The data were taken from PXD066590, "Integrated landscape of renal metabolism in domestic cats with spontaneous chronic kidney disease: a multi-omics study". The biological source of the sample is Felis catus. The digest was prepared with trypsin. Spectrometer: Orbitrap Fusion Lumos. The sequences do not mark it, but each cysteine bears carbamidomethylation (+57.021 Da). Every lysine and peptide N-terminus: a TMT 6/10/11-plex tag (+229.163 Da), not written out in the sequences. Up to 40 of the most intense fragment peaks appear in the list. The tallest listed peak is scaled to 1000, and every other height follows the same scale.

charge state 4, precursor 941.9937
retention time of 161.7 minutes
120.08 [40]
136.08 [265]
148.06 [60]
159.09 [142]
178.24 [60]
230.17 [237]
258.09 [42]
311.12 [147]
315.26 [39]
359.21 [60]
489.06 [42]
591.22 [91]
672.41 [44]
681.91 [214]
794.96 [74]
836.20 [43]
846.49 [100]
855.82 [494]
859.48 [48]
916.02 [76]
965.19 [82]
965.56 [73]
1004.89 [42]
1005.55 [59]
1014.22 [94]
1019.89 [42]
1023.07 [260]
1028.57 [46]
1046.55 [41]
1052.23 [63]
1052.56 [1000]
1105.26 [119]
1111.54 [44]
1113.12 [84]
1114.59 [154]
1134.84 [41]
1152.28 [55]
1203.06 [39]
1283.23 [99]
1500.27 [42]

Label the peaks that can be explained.
120.08  immonium F
136.08  immonium Y
148.06  y1
159.09  immonium W
230.17  tag ion
258.09  internal-PC
311.12  y2
359.21  b1
591.22  internal-PCAFD
672.41  b4
681.91  b7^2+
794.96  b9^2+
855.82  b15^3+
859.48  b10^2+
916.02  b11^2+
965.19  b18^3+
965.56  b12^2+
1005.55  b6
1014.22  b19^3+
1023.07  b13^2+
1052.56  b20^3+
1114.59  b21^3+
1152.28  b22^3+
1283.23  b15^2+

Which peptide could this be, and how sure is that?
EISLWFKPEELVDYKPCAFDWIYE
Confidence: high
Other contenders: none close

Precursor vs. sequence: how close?
m/z (calc) = 941.9937; error = 0.0 ppm.